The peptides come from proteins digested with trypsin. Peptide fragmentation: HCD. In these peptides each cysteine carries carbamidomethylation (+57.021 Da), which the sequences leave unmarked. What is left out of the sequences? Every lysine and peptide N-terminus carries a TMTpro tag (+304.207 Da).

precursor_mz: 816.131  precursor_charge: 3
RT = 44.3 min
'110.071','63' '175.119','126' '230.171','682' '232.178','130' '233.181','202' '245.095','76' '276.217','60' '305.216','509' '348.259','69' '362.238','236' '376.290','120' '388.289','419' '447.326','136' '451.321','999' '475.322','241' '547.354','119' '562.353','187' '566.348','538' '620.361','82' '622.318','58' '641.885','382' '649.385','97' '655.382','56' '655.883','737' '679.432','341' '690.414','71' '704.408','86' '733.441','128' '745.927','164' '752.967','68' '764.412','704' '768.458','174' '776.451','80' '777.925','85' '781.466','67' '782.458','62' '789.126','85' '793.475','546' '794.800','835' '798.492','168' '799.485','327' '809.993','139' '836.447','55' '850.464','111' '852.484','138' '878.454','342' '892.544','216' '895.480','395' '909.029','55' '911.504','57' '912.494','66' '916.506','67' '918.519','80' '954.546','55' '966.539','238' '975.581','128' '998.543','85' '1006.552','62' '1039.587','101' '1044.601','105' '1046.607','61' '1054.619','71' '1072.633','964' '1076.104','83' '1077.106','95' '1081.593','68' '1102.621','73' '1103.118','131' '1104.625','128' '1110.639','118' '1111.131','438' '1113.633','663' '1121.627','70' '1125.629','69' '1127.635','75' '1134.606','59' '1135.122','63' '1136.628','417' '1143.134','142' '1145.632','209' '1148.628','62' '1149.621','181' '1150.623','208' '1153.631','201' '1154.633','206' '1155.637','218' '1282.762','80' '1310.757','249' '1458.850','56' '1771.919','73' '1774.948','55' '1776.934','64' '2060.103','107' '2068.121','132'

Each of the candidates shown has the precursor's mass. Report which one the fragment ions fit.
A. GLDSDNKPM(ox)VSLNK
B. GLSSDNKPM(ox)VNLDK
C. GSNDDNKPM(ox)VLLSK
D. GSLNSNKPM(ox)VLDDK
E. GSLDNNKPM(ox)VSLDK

B fits best. Per candidate, the matched b and y ions number 4 for A, 18 for B, 3 for C, 6 for D and 6 for E.

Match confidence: 0.99
Assignments: 451.321 (y1) | 1072.633 (y7-CH4SO) | 794.800 (precursor-CH4SO^3) | 655.883 (b7^2) | 764.412 (b5) | 793.475 (y4) | 566.348 (y2) | 305.216 (tag ion) | 1136.628 (y7) | 878.454 (b6) | 679.432 (y3) | 1310.757 (b7) | 475.322 (b2) | 362.238 (b1) | 892.544 (y5) | 562.353 (b3) | 447.326 (a2) | 2068.121 (y13-NH3) | 975.581 (y6-CH4SO) | 850.464 (a6) | 1039.587 (y6) | 649.385 (b4) | 704.408 (b8^2) | 777.925 (b9^2) | 998.543 (b13^2) | 1282.762 (a7) | 776.451 (y4-NH3)